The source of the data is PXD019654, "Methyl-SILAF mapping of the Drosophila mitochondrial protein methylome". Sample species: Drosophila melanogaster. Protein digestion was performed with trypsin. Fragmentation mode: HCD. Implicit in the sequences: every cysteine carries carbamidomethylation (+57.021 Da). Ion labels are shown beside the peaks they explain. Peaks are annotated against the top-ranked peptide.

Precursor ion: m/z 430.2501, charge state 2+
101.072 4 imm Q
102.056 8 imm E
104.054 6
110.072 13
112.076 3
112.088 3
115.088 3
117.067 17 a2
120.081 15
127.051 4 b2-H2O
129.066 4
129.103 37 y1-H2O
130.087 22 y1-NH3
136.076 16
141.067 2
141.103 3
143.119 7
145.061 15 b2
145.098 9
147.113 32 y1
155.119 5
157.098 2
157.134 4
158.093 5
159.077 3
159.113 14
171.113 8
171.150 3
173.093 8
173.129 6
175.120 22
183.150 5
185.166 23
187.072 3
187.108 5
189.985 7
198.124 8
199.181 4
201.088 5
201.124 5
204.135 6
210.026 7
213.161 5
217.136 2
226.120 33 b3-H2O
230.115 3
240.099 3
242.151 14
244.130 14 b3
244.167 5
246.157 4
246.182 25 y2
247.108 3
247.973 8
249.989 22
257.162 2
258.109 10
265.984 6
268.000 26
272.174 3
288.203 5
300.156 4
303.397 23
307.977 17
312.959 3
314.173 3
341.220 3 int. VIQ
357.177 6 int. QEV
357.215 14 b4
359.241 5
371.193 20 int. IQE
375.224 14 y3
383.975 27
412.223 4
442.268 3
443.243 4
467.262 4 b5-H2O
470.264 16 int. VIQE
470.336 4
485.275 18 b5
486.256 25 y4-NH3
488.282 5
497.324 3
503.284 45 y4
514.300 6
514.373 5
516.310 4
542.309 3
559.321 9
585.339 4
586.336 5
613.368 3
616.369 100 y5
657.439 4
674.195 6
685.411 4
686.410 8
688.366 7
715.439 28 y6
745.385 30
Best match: GSVIQEVK
Match probability: 99%
Formula: C37H66N10O13
Calculated mass: 858.4811 Da
Backbone bonds with an ion: 6 of 7
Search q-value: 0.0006
Residues the ladder does not order: G1-S2